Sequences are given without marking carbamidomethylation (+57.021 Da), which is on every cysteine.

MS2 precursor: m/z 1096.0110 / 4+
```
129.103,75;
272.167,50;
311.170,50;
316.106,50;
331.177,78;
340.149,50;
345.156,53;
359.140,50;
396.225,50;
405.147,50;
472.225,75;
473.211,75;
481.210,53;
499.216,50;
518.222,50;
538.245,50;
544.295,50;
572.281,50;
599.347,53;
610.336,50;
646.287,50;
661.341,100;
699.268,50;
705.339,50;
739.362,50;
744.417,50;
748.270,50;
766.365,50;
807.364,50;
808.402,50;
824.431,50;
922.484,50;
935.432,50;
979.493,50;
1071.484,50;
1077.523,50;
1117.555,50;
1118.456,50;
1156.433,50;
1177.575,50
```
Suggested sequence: EGM(ox)ALYLQGVVPTNADQFEINFKTGPSSNDDM(ox)AFQFNPR (uncertain, 60%)
Neutral mass: 4380.015 Da
Annotation: 272.167 y2 | 331.177 y5++ | 405.147 b4 | 518.222 b5 | 661.341 y5 | 808.402 y6 | 1177.575 b11

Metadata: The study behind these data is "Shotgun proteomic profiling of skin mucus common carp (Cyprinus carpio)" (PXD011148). organism=Cyprinus carpio. Sample conditions: material: skin mucus; treatment: non-exposed control; group: non-exposed control. Protease for the digest: trypsin. The instrument was TripleTOF 5600.